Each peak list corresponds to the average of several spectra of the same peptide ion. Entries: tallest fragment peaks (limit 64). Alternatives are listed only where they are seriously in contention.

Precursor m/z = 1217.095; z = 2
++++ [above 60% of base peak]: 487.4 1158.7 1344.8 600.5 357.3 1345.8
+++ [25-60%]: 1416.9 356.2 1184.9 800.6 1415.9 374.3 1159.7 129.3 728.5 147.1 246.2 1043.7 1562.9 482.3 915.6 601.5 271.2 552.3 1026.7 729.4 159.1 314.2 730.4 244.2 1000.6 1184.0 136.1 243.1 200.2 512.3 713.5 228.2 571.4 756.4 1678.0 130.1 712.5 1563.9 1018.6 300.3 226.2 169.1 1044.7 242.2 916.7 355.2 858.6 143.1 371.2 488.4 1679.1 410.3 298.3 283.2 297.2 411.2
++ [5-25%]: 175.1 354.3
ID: AAAGAGGGGWDFAWDQDSLLLQVK - 99%
PTMs: none; Molecular formula: C110H161N29O34; Explained intensity: 58%; Residues the ladder does not order: A3-G4, A5-W10
Labelled peaks: [(147.1, "y1"), (246.2, "y2"), (374.3, "y3"), (487.4, "y4"), (600.5, "y5"), (713.5, "y6"), (800.6, "y7"), (915.6, "y8"), (1043.7, "y9"), (1158.7, "y10"), (1344.8, "y11"), (1415.9, "y12"), (1562.9, "y13"), (1678.0, "y14"), (143.1, "b2"), (271.2, "b4"), (756.4, "b10"), (1018.6, "b12"), (228.2, "y2-H2O"), (356.2, "y3-H2O"), (1026.7, "y9-NH3"), (552.3, "b9-H2O"), (314.2, "a5"), (371.2, "a6"), (728.5, "a10"), (159.1, "Imm-W"), (488.4, "y4 M+1"), (916.7, "y8 M+1"), (1044.7, "y9 M+1"), (1159.7, "y10 M+1"), (1345.8, "y11 M+1"), (1563.9, "y13 M+1"), (1679.1, "y14 M+1")]

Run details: Organism: Zea mays. Precursors were fragmented using HCD. Fragment tolerance: 0.5 m/z.